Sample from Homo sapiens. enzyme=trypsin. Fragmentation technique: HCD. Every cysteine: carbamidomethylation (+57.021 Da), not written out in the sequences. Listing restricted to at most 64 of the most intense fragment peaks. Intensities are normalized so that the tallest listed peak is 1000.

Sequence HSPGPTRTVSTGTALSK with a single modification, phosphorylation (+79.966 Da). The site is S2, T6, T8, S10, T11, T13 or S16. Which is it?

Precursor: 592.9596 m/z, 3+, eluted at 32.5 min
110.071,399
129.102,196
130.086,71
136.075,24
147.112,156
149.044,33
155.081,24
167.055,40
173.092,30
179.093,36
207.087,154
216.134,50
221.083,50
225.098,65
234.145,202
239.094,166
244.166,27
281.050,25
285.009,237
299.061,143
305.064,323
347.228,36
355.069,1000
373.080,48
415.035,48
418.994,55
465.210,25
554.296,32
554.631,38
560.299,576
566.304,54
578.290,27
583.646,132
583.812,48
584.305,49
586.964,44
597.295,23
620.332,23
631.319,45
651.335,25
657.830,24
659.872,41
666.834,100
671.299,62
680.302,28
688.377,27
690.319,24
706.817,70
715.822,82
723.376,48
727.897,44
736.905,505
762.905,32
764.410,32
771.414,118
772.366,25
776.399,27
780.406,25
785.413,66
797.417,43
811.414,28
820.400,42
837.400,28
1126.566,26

A modification at S2 accounts for b2+ at 305.064, y13++ at 659.872 and y15++ at 736.905, whereas one at T6 does not. The signal assigned to b2+ at 305.064, y13++ at 659.872 and y15++ at 736.905 is compatible with S2 and not with T8. b2+ at 305.064, y13++ at 659.872 and y15++ at 736.905 can be explained by S2 but not by S10. The modified residue is S2: HS[Phospho]PGPTRTVSTGTALSK.

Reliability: 0.99
Peak assignments: 560.299 = parent-H3PO4+++, 736.905 = y15++, 110.071 = imm(H), 305.064 = b2+, 234.145 = y2+, 129.102 = y1-H2O+, 147.112 = y1+, 207.087 = b2-H3PO4+, 771.414 = y16-H3PO4++, 666.834 = b14-H3PO4++, 715.822 = b14++, 130.086 = y1-NH3+, 706.817 = b14-H2O++, 671.299 = b13-H2O++, 216.134 = y2-H2O+, 723.376 = b15-H3PO4++, 631.319 = b13-H3PO4++, 727.897 = y15-H2O++, 820.400 = y16++, 659.872 = y13++, 347.228 = y3+, 764.410 = y8+, 173.092 = TA internal, 680.302 = b13++, 688.377 = y14++, 772.366 = b15++, 155.081 = PG internal